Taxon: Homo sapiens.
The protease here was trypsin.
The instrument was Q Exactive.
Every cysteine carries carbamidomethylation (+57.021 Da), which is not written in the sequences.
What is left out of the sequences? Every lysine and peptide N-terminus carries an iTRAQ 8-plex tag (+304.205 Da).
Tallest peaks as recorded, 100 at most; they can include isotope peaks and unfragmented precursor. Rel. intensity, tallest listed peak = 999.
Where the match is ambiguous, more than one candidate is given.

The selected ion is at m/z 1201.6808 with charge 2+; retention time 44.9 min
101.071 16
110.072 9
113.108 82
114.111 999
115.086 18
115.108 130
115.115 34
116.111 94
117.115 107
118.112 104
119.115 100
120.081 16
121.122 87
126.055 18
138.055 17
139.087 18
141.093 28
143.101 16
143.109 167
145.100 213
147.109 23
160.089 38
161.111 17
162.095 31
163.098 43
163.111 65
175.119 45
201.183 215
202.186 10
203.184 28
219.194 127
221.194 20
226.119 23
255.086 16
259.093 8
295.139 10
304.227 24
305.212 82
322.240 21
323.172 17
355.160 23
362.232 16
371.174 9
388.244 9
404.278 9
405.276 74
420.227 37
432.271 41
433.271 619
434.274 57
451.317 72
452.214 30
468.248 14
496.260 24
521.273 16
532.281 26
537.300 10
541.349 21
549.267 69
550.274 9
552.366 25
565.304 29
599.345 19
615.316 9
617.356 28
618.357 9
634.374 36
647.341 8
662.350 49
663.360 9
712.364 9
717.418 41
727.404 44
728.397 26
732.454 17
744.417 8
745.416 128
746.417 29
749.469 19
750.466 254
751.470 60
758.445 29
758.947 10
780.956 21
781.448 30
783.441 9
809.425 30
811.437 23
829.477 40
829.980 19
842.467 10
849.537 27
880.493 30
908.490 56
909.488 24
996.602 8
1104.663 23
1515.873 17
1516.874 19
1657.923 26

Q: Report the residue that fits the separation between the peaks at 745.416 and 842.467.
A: The step is 97.051; proline (P) has residue mass 97.053 and matches it.

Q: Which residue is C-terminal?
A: Lysine, written K.

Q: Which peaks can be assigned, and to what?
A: y1 +K = 451.317; y2 +T = 552.366; y4 +PT = 750.466; y5 +V = 849.537; y6 +F = 996.602; y11++ = 780.956; y12++ +P = 829.477; b1 +Q = 433.271; b3 +PS = 617.356; b4 +Q = 745.416; b5 +P = 842.467; y4-H2O = 732.454; b3-H2O = 599.345; b4-H2O = 727.404; a1 = 405.276; a4 = 717.418; internal QPP = 323.172; internal PQE = 355.160; internal QPPP = 420.227; internal PPQE = 452.214; internal PQEI = 468.248; internal PPPQE = 549.267; internal PQEIF = 615.316; internal PPPQEI = 662.350; internal PPQEIF = 712.364; imm Q = 101.071; tag ion = 305.212; tag reporter = 113.108; tag reporter = 114.111; tag reporter = 115.108; tag reporter = 115.115; tag reporter = 116.111; tag reporter = 117.115; tag reporter = 118.112; tag reporter = 119.115; tag reporter = 121.122; b1 13C = 434.274; internal PPPQE 13C = 550.274; b3 13C = 618.357; b4 13C = 746.417; y4 13C = 751.470; y12++ 13C = 829.980

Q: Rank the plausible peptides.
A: QPSQPPPQEIFVPTTK (0.99)

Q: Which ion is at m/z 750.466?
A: The annotation at m/z 750.466 is y4, which stands for the last 4 residues (PTTK), charge 1+.

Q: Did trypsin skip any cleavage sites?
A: The peptide contains none.

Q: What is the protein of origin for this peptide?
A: Small proline-rich protein 3 (SPRR3, Q9UBC9), residues 23 to 38.

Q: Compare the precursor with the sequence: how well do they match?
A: The expected m/z is 1201.6806, making the error +0.2 ppm.